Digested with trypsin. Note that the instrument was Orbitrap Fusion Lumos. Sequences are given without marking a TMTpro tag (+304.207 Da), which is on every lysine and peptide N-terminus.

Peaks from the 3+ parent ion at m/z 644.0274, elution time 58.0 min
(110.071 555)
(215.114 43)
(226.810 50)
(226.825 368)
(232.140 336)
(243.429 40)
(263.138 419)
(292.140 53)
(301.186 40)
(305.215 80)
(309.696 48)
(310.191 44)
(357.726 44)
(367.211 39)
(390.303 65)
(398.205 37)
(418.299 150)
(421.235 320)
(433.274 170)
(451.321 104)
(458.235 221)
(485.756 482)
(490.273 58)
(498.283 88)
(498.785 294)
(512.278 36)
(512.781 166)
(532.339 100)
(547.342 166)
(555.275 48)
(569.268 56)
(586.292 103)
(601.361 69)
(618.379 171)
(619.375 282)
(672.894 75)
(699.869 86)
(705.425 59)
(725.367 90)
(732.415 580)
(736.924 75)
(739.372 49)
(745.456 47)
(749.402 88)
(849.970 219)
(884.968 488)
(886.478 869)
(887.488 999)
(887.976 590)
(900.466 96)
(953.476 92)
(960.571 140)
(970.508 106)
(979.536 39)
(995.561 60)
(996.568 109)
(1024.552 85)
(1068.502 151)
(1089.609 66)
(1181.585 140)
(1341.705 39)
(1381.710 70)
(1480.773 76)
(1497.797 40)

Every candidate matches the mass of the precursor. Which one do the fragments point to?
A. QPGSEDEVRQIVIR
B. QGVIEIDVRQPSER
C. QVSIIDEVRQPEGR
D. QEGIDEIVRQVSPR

C, sequence QVSIIDEVRQPEGR. How many b and y ions match? 3 for A, 4 for B, 17 for C and 4 for D.

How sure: secure, 99%
Ion assignments:
215.114 y2-NH3
232.140 y2
305.215 intact tag
421.235 y7²⁺
433.274 b1
458.235 y4
485.756 y8²⁺
532.339 b2
569.268 y5-NH3
586.292 y5
601.361 b3-H2O
619.375 b3
672.894 b9²⁺
699.869 y12²⁺
725.367 y6-NH3
736.924 b10²⁺
749.402 y13²⁺
849.970 b12²⁺
953.476 y8-NH3
960.571 b6
970.508 y8
1068.502 y9-NH3
1089.609 b7
1181.585 y10-NH3
1381.710 y12-NH3
1480.773 y13-NH3
1497.797 y13